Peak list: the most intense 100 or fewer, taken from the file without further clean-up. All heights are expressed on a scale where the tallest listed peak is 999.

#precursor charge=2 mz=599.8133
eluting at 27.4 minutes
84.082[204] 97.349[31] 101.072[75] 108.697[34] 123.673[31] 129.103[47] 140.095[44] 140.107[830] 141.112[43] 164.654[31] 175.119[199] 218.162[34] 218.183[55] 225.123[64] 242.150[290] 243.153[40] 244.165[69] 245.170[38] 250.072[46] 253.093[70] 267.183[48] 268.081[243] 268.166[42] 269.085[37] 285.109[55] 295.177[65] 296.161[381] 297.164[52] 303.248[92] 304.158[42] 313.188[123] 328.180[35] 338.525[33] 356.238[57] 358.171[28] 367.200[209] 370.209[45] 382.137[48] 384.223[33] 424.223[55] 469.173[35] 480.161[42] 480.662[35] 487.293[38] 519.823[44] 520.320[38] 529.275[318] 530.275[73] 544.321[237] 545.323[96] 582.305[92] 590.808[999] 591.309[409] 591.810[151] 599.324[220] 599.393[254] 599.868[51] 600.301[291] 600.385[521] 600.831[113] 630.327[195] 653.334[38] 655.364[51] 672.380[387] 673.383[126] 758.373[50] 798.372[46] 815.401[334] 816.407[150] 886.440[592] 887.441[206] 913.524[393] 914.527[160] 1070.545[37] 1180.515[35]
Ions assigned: {"175.119": "y1", "304.158": "y2", "529.275": "y4", "630.327": "y5", "758.373": "y6", "815.401": "y7", "886.440": "y8", "1070.545": "y9", "313.188": "b2", "384.223": "b3", "798.372": "y7-NH3", "295.177": "b2-H2O", "296.161": "b2-NH3", "367.200": "b3-NH3", "424.223": "b4-NH3", "653.334": "b6-NH3", "101.072": "a1", "590.808": "p-H2O²⁺", "358.171": "int AGQT", "297.164": "b2-NH3 iso1", "530.275": "y4 iso1", "591.309": "p-H2O²⁺ iso1", "591.810": "p-H2O²⁺ iso2", "816.407": "y7 iso1", "887.441": "y8 iso1"}
Candidate: QK(prop)AGQTPQER (confidence 90%)
Mods: propionylation on K2 | Chemical formula: C49H83N17O18 | Theoretical neutral mass: 1197.6102 Da | Explained intensity: 45% | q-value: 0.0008 | Species: Homo sapiens | Stretches of unproven order: P7-Q8

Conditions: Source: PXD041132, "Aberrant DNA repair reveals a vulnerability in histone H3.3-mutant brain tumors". The sample under study is from Homo sapiens. Sample details: strain: U2OS; material: cells (histone gel bands from total extract). Proteolytic enzyme: trypsin. Run on Q Exactive HF, fragmented with HCD.